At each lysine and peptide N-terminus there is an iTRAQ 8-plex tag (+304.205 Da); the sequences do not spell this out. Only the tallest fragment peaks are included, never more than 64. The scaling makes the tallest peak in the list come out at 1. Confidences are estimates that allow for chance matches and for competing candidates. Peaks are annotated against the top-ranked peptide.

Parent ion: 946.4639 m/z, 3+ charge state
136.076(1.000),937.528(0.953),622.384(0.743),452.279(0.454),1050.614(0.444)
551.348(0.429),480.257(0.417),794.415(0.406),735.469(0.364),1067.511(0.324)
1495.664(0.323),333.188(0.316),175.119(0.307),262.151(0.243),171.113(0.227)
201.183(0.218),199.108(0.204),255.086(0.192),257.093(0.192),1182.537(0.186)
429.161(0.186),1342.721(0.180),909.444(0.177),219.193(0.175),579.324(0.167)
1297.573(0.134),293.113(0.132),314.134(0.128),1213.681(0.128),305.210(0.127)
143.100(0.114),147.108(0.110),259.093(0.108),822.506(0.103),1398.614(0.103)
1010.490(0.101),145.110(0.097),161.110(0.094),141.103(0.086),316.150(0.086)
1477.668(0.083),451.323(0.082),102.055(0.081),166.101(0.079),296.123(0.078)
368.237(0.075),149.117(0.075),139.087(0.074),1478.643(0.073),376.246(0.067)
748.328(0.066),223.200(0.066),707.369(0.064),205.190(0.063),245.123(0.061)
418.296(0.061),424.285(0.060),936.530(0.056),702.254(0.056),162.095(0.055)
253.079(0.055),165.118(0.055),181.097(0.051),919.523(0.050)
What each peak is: 175.119 (y(1) +R) | 262.151 (y(2) +S) | 333.188 (y(3) +A) | 480.257 (y(4) +F) | 579.324 (y(5) +V) | 794.415 (y(7) +SQ) | 909.444 (y(8) +D) | 1010.490 (y(9) +T) | 1067.511 (y(10) +G) | 1182.537 (y(11) +D) | 1297.573 (y(12) +D) | 1398.614 (y(13) +T) | 1495.664 (y(14) +P) | 452.279 (b(1) +F) | 551.348 (b(2) +V) | 622.384 (b(3) +A) | 735.469 (b(4) +I) | 822.506 (b(5) +S) | 937.528 (b(6) +D) | 1050.614 (b(7) +L) | 1213.681 (b(8) +Y) | 1342.721 (b(9) +E) | 245.123 (y(2)-NH3) | 1477.668 (y(14)-H2O) | 1478.643 (y(14)-NH3) | 919.523 (b(6)-H2O) | 424.285 (a(1)) | 171.113 (internal VA) | 181.097 (internal PT-H2O) | 199.108 (internal PT) | 293.113 (internal YE) | 296.123 (internal PTD-H2O) | 314.134 (internal PTD) | 316.150 (internal ISD) | 429.161 (internal PTDD) | 102.055 (immonium E) | 136.076 (immonium Y) | 305.210 (cleaved tag)
Putative peptide: FVAISDLYEPTDDGTDSQVFASR
Confidence in the match: 99%
Mods: only the fixed ones; Chemical formula: C118[13C]7H189N30[15N]O44; Monoisotopic mass: 2836.3710 Da; Mass error: -0.4 ppm; Explained intensity: 80%; Cleavages seen: 21 of 22; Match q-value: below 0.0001

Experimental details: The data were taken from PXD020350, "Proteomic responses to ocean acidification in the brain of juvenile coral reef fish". Derived from Acanthochromis polyacanthus. The study examines how elevated CO2 (short-term, long-term developmental and inter-generational exposure) affects the brain proteome of 5-week-old juvenile spiny damselfish whose parents were either behaviourally sensitive or tolerant to elevated CO2. Pools of three brains per treatment and parental phenotype were labelled with iTRAQ 8-plex, giving two experiments (two family lines) each mixing four CO2 treatments for two parental phenotypes. The sample: material: whole brain; time: juvenile, 5 weeks old; extract: protein, tryptic peptides, SCX fractionated; mixed channels: control and elevated CO2 (short-term, long-term, inter-generational) for sensitive and tolerant parental phenotypes. Proteins were cut into peptides with trypsin. Acquisition was done on Q Exactive HF.